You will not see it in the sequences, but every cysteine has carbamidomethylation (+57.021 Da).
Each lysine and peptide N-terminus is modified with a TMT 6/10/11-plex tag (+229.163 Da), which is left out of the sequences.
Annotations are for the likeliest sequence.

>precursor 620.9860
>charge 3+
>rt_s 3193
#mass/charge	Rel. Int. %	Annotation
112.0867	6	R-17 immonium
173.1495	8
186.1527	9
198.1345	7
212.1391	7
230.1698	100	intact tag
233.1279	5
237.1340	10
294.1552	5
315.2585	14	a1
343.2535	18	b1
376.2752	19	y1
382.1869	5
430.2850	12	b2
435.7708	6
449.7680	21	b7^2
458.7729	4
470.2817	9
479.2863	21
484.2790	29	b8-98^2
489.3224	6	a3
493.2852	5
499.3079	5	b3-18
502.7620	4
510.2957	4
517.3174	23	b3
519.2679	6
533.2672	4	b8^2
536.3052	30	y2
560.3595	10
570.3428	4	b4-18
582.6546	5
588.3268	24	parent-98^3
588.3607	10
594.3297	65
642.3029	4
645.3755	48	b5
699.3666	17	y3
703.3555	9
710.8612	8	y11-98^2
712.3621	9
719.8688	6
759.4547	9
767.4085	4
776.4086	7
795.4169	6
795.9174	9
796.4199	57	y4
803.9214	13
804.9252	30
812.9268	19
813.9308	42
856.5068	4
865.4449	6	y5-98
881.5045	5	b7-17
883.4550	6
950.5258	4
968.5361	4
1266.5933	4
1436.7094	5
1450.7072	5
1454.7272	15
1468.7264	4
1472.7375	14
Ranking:
* LSSAGPRS[Phospho]PYCK (very strong)
Mods: phosphorylation on S8
Monoisotopic mass: 1859.9371 Da
Backbone bonds with an ion: 9 of 11
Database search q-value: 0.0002
Protein's organism: Homo sapiens
Neutral mass: 1859.936 Da
Residues the ladder does not order: A4-G5, P6-R7

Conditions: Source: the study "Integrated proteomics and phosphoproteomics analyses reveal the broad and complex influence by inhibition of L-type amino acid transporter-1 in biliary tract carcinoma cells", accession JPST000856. The sample is from Homo sapiens. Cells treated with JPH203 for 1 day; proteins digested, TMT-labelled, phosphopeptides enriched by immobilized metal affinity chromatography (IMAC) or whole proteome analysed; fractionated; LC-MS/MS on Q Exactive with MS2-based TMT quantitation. The sample: strain: HuCCT1; material: biliary tract cancer cells; extract: IMAC phosphopeptide enrichment. Proteins were subjected to digestion with trypsin. Mass spectrometer used: Q Exactive.